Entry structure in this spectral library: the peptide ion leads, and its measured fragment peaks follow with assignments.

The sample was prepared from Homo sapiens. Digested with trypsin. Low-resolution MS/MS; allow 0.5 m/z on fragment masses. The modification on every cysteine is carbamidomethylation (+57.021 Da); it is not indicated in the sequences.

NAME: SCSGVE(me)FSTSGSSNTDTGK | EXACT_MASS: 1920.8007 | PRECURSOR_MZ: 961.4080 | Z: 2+
Peak m/z|Abund|annotation
305.2|256|y3
358.3|100|
428.3|229|
472.3|103|
503.4|131|
519.3|148|
521.0|250|y5
616.3|119|b6-18
618.6|114|
634.4|151|b6
638.7|125|
669.9|143|
672.3|219|
707.4|103|
763.3|123|b7-18
809.4|422|y8
820.8|138|
829.4|190|
832.7|150|
833.3|162|
838.4|213|
849.7|172|
866.1|974|y9
918.4|175|
929.6|178|
933.4|174|
934.7|347|
943.6|867|
952.1|203|
953.6|177|
993.7|133|
1016.3|146|
1020.7|98|
1038.5|154|
1040.6|122|
1054.5|521|y11
1055.4|131|y11 13C
1056.3|290|b10
1088.3|123|
1089.4|101|
1106.8|126|
1113.5|89|b11
1123.8|197|
1141.4|1000|y12
1142.5|446|y12 13C
1165.0|159|
1234.9|134|
1251.4|105|
1270.3|132|
1271.6|280|
1287.3|112|b13
1288.6|603|y13
1289.5|243|y13 13C
1390.0|87|
1401.0|220|
1402.4|178|
1431.5|941|y14
1432.5|237|y14 13C
1503.4|100|
1588.9|175|
1617.7|156|b16
1674.6|146|y17
1701.8|188|
1705.8|190|
Estimated probability: 0.90

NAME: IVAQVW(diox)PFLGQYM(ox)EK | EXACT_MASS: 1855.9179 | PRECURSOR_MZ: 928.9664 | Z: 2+
Peak m/z|Abund|annotation
423.2|90|y3
502.0|75|
510.2|62|
511.3|57|
512.4|57|
564.8|72|y9^2+
586.2|61|y4
587.4|42|
630.4|47|
642.2|130|
643.6|64|
673.0|49|
701.4|73|a6
712.4|56|b6-17
714.5|50|
729.5|66|b6
730.4|110|
771.4|357|y6
772.4|344|
779.0|138|
787.8|157|y12^2+
793.4|67|
803.5|71|
815.0|109|
823.1|436|y13^2+
861.9|56|
884.5|87|y7
886.4|59|
890.7|61|
897.2|56|
911.7|135|
975.5|43|
987.2|66|
1031.6|51|y8
1060.8|46|
1064.5|46|
1068.4|61|
1074.0|62|
1086.7|86|b9
1087.7|172|
1088.7|47|
1128.5|1000|y9
1129.6|648|y9 13C
1130.6|298|
1197.7|61|
1215.8|43|
1240.5|53|
1314.8|49|
1319.7|47|
1329.7|112|y10-17
1330.5|126|
1331.5|93|
1346.7|273|y10
1347.7|471|
1348.6|143|
1435.6|121|
1445.7|80|y11
1446.7|241|
1447.8|144|
1513.0|47|
1573.7|111|y12
1609.4|82|
1645.6|43|
1693.7|58|
Estimated probability: 0.90

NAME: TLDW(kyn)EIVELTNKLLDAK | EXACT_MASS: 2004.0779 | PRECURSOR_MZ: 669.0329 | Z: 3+
Peak m/z|Abund|annotation
215.2|28|b2
543.7|17|
556.6|17|
584.2|12|
622.6|24|y11^2+
635.9|27|
637.1|26|
650.3|23|
651.3|81|b11-18^2+ or b11-17^2+
652.4|29|
653.9|19|
657.2|22|
722.5|21|
743.7|75|y13^2+
780.9|14|
823.0|10|
828.8|21|
837.0|19|
838.7|140|y14^2+
839.6|21|
886.0|49|
887.5|62|
891.5|12|
894.7|16|
896.0|938|y15^2+
896.8|1000|
903.3|16|
952.9|29|y16^2+
957.9|19|
1016.1|12|
1573.9|12|
1575.3|12|
Estimated probability: 0.85